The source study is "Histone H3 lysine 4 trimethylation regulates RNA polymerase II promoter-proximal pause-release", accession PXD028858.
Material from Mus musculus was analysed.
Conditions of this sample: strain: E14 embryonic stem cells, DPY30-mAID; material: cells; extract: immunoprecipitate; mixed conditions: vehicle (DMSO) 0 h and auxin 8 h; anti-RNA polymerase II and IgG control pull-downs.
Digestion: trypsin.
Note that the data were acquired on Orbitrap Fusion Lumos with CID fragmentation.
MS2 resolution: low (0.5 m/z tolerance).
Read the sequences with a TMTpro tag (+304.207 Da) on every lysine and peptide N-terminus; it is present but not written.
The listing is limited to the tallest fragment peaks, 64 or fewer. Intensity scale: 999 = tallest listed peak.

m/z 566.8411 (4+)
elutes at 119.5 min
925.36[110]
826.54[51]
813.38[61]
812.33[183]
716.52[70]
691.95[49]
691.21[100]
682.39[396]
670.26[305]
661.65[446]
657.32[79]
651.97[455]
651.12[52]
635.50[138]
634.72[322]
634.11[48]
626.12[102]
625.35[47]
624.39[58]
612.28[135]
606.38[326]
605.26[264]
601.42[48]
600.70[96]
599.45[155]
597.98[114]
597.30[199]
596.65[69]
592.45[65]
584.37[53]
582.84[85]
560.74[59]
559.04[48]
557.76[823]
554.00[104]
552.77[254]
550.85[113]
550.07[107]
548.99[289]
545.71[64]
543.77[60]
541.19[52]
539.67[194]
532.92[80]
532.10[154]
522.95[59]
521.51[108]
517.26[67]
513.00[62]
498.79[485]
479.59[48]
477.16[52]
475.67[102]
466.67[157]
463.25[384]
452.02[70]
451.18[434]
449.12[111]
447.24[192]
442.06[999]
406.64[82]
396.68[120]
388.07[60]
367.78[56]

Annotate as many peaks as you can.
451.18 -> y1 | 452.02 -> y1 13C | 463.25 -> b5(2+) | 498.79 -> y3(2+) | 584.37 -> b7(2+) | 606.38 -> y5(2+) | 634.72 -> b8(2+) | 670.26 -> y6(2+) | 682.39 -> b9-H2O(2+) | 812.33 -> b4 | 813.38 -> b4 13C | 925.36 -> b5

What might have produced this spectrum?
TYQDIQNTIKK
P(correct): 99%
Competing matches: -